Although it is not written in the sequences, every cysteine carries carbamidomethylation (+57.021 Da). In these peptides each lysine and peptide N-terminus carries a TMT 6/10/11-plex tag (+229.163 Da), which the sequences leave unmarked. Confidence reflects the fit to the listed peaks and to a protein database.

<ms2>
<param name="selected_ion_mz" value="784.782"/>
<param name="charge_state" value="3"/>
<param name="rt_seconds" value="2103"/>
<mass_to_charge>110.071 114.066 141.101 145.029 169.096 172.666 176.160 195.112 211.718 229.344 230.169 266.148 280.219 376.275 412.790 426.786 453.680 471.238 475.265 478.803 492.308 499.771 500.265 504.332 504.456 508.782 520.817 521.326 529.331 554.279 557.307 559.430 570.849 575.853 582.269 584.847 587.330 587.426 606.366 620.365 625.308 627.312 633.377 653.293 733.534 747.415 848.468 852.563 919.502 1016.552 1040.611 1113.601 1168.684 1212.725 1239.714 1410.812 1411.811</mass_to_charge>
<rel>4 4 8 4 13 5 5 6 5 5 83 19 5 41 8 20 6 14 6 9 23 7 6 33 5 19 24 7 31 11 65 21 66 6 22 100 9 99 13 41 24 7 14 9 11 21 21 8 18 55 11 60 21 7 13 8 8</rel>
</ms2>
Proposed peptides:
1. KPPAMGQAPPATNEQK (99%)
Molecular formula: C95[13C]12H177N24[15N]3O29S; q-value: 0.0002; Observed mass: 2351.324 Da
Annotated peaks:
m/z 141.10: int PA-CO
m/z 169.10: int PA
m/z 195.11: int PP
m/z 230.17: whole tag
m/z 266.15: int PPA
m/z 376.28: y1
m/z 426.79: b4 2+
m/z 492.31: b5 2+
m/z 499.77: y7-H2O 2+
m/z 500.27: y7-NH3 2+
m/z 504.33: y2
m/z 508.78: y7 2+
m/z 520.82: b6 2+
m/z 557.31: y8 2+
m/z 559.43: a1
m/z 582.27: int PPAMGQ
m/z 584.85: b7 2+
m/z 587.43: b1
m/z 620.37: b8 2+
m/z 633.38: y3
m/z 747.42: y4
m/z 848.47: y5
m/z 852.56: b4
m/z 919.50: y6
m/z 1016.55: y7
m/z 1113.60: y8
m/z 1168.68: b7
m/z 1239.71: b8

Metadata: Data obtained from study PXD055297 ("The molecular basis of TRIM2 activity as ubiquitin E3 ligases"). Species listed for the study: Homo sapiens and Mus musculus. Conditions of this sample: method: TMT isobaric labelling, high pH reversed-phase fractionation, nanoLC-MS/MS DDA; fraction: fraction 3. The protein sample was treated with trypsin for digestion. The fragments were produced by HCD.